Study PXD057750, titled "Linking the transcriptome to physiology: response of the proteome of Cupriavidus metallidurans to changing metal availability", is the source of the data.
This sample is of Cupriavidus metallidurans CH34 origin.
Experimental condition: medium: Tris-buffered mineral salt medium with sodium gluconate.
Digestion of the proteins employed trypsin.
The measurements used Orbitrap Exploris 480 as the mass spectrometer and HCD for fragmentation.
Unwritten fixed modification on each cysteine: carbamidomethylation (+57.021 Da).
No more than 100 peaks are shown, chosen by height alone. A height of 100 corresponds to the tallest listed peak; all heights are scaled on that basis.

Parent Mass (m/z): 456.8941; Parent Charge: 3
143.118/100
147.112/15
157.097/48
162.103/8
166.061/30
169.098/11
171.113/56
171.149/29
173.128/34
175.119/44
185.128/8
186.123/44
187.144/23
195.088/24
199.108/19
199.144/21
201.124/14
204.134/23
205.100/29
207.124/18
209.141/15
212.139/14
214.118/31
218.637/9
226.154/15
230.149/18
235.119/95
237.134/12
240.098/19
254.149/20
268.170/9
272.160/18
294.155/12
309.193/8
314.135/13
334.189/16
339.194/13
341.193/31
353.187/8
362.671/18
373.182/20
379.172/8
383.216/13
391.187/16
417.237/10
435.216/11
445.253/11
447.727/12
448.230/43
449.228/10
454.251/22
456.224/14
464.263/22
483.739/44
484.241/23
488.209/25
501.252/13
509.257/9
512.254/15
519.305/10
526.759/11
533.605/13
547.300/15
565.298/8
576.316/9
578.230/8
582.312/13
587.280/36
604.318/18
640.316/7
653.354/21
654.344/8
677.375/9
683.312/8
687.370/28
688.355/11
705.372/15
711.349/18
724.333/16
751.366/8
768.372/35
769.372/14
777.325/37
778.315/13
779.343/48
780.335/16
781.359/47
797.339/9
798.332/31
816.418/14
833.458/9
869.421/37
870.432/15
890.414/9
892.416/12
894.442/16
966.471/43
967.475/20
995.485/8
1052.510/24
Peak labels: 143.118 is a2, 171.113 is b2, 175.119 is y1, 254.149 is b3-H2O, 272.160 is b3, 314.135 is int(PTD), 383.216 is y3, 435.216 is y8++, 454.251 is y4, 483.739 is y9++, 484.241 is y9++ isotope, 582.312 is y5, 640.316 is y12-H2O++, 653.354 is y6, 768.372 is y7, 769.372 is y7 isotope, 869.421 is y8, 966.471 is y9, 967.475 is y9 isotope
Putative peptide: AVTMPTDAQAAHR (near certain)
Modifications: none
Precursor mass error: -0.8 ppm